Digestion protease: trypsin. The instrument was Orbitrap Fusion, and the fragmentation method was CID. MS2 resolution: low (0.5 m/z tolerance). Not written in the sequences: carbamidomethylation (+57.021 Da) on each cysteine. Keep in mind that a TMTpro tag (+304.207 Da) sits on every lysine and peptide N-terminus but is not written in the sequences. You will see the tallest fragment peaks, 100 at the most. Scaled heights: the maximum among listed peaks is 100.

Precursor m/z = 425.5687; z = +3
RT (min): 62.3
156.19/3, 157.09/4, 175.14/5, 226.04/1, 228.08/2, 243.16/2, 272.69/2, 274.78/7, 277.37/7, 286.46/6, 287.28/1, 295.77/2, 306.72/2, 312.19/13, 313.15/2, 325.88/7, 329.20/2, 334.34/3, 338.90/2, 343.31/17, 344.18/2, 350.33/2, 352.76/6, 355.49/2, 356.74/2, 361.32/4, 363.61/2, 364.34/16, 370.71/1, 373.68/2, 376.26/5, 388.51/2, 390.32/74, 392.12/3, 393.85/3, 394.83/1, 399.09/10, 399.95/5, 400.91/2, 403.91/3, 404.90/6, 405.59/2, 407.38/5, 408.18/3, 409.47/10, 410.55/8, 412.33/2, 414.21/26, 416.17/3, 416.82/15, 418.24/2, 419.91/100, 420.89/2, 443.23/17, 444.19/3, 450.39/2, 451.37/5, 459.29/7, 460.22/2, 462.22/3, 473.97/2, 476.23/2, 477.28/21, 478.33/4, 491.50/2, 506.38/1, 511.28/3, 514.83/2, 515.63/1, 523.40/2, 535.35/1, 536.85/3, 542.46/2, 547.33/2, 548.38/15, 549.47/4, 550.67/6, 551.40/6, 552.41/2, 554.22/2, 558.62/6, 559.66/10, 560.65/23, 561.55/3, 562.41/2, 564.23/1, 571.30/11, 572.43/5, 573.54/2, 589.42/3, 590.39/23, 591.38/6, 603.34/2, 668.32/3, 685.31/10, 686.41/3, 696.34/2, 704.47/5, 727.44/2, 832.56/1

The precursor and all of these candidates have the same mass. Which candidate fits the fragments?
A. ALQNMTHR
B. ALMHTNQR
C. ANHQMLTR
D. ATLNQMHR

Answer: D

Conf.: 0.99
Fragment annotation: 419.91 -> parent-H2O^3, 590.39 -> b3, 477.28 -> b2, 343.31 -> y5^2, 443.23 -> y3, 416.82 -> b5^2, 312.19 -> y2, 571.30 -> y4, 685.31 -> y5, 459.29 -> b2-H2O, 591.38 -> b3+i, 376.26 -> b1, 704.47 -> b4, 175.14 -> y1, 478.33 -> b2+i, 444.19 -> y3+i, 460.22 -> b2-H2O+i